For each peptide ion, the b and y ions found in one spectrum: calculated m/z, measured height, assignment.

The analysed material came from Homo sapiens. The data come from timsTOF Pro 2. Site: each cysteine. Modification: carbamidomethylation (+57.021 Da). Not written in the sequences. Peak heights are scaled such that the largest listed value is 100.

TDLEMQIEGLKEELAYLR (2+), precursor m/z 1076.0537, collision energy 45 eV
451.2664; 73 <y3>
459.2086; 68 <b4>
522.3035; 91 <y4>
590.2490; 100 <b5>
718.3076; 62 <b6>
764.4301; 73 <y6>
831.3917; 54 <b7>
893.4727; 58 <y7>
1191.6732; 31 <y10>
1433.7998; 32 <y12>

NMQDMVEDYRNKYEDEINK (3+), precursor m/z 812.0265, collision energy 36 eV
246.0907; 22 <b2>
261.1557; 28 <y2>
374.1493; 62 <b3>
374.2398; 19 <y3>
489.1762; 26 <b4>
503.2824; 47 <y4>
576.7802; 25 <y9^2>
618.3093; 18 <y5>
620.2167; 36 <b5>
654.8307; 53 <y10^2>
719.2851; 33 <b6>
736.3624; 38 <y11^2>
747.3519; 18 <y6>
793.8759; 22 <y12^2>
844.3638; 38 <b13^2>
848.3277; 12 <b7>
858.3972; 39 <y13^2>
907.9314; 50 <y14^2>
908.8851; 25 <b14^2>
910.4153; 37 <y7>
963.3546; 19 <b8>
966.3986; 18 <b15^2>
973.4517; 32 <y15^2>
1030.9198; 41 <b16^2>
1030.9651; 56 <y16^2>
1087.4619; 26 <b17^2>
1094.9944; 100 <y17^2>
1144.4834; 18 <b18^2>
1152.5531; 4 <y9>
1160.5146; 21 <y18^2>

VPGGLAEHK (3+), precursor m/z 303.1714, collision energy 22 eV
284.1717; 29 <y2>
327.6821; 47 <y6^2>
356.1928; 34 <y7^2>
404.7192; 43 <y8^2>
413.2143; 42 <y3>
484.2514; 53 <y4>
597.3355; 15 <y5>
654.3569; 51 <y6>
711.3784; 100 <y7>

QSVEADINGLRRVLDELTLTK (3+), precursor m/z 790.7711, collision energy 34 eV
361.2445; 36 <y3>
444.2089; 55 <b4>
462.2922; 17 <y4>
630.2729; 45 <b6>
704.4189; 9 <y6>
833.9472; 100 <b15^2>
871.0201; 63 <y15^2>
1005.5344; 63 <b18^2>
1028.5735; 55 <y18^2>
1062.0764; 85 <b19^2>
1078.1077; 54 <y19^2>
1112.6002; 91 <b20^2>
1121.6237; 42 <y20^2>

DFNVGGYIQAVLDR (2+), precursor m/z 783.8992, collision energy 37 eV
290.1459; 21 <y2>
377.1456; 18 <b3>
403.2299; 9 <y3>
476.2140; 26 <b4>
502.2984; 19 <y4>
533.2354; 12 <b5>
573.3355; 22 <y5>
590.2569; 44 <b6>
701.3940; 100 <y6>
753.3203; 21 <b7>
814.4781; 62 <y7>
866.4043; 18 <b8>
977.5414; 16 <y8>
994.4629; 16 <b9>
1034.5629; 28 <y9>
1065.5000; 31 <b10>
1091.5844; 82 <y10>
1164.5684; 14 <b11>
1190.6528; 8 <y11>
1304.6957; 3 <y12>

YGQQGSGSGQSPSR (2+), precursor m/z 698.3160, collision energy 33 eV
349.1506; 41 <b3>
359.2037; 75 <y3>
446.2358; 67 <y4>
477.2092; 61 <b4>
534.2307; 67 <b5>
621.2627; 43 <b6>
631.3158; 32 <y6>
678.2842; 31 <b7>
718.3478; 69 <y7>
775.3693; 100 <y8>
862.4013; 40 <y9>
919.4228; 7 <y10>
950.3962; 18 <b10>
1037.4282; 7 <b11>
1047.4813; 27 <y11>
1134.4811; 33 <b12>

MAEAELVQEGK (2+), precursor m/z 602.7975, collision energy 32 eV
332.1275; 39 <b3>
333.1768; 63 <y3>
403.1646; 100 <b4>
461.2354; 95 <y4>
532.2072; 77 <b5>
560.3038; 50 <y5>
645.2913; 94 <b6>
673.3879; 28 <y6>
802.4305; 84 <y7>
873.4677; 77 <y8>
1001.4608; 30 <b9>
1002.5102; 37 <y9>
1073.5474; 22 <y10>

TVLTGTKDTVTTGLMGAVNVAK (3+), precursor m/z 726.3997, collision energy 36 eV
314.2074; 38 <b3>
415.2551; 33 <b4>
431.2613; 42 <y4>
530.3297; 47 <y5>
559.3086; 66 <b11^2>
573.3243; 25 <b6>
581.3184; 23 <y12^2>
601.3668; 19 <y6>
638.3432; 45 <b13^2>
658.3882; 100 <y7>
701.4192; 8 <b7>
760.4055; 25 <b15^2>
789.4287; 58 <y8>
816.4462; 29 <b8>
824.4348; 44 <b17^2>
853.4613; 15 <y17^2>
881.9720; 16 <y18^2>
902.5128; 18 <y9>
917.4938; 51 <b9>
932.4958; 34 <y19^2>
959.5342; 44 <y10>
989.0379; 49 <y20^2>
1016.5623; 6 <b10>
1060.5819; 23 <y11>
1117.6100; 25 <b11>
1161.6296; 37 <y12>
1260.6980; 18 <y13>

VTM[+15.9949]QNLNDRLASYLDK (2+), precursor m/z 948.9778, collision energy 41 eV
375.2238; 75 <y3>
625.3192; 78 <y5>
703.3444; 100 <b6>
932.4142; 71 <b8>
965.5414; 52 <y8>
1088.5153; 97 <b9>
1194.6113; 37 <y10>
1421.7383; 69 <y12>
1522.7318; 35 <b13>

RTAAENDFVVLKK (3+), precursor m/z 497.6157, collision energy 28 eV
275.2078; 26 <y2>
329.1932; 17 <b3>
367.2522; 26 <y6^2>
379.6750; 15 <b7^2>
388.2918; 28 <y3>
400.2303; 51 <b4>
487.3603; 29 <y4>
529.2729; 47 <b5>
546.3084; 15 <y9^2>
586.4286; 69 <y5>
643.3158; 36 <b6>
672.8671; 19 <b12^2>
733.4971; 31 <y6>
758.3428; 100 <b7>
848.5240; 27 <y7>
905.4112; 6 <b8>
962.5670; 13 <y8>
1004.4796; 7 <b9>
1091.6095; 14 <y9>
1103.5480; 12 <b10>
1216.6321; 13 <b11>

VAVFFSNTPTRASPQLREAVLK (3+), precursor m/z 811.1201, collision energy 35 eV
270.1812; 55 <b3>
559.3450; 71 <y5>
610.8248; 95 <b11^2>
646.3433; 58 <b12^2>
684.4095; 37 <y12^2>
689.8593; 72 <b13^2>
738.3857; 14 <b14^2>
833.9836; 24 <y15^2>
891.0051; 72 <y16^2>
934.5211; 78 <y17^2>
1008.0552; 61 <y18^2>
1053.6415; 36 <y9>
1081.5895; 66 <y19^2>
1086.5817; 46 <b20^2>
1131.1237; 43 <y20^2>
1143.1237; 100 <b21^2>
1166.6422; 24 <y21^2>
1211.7107; 11 <y11>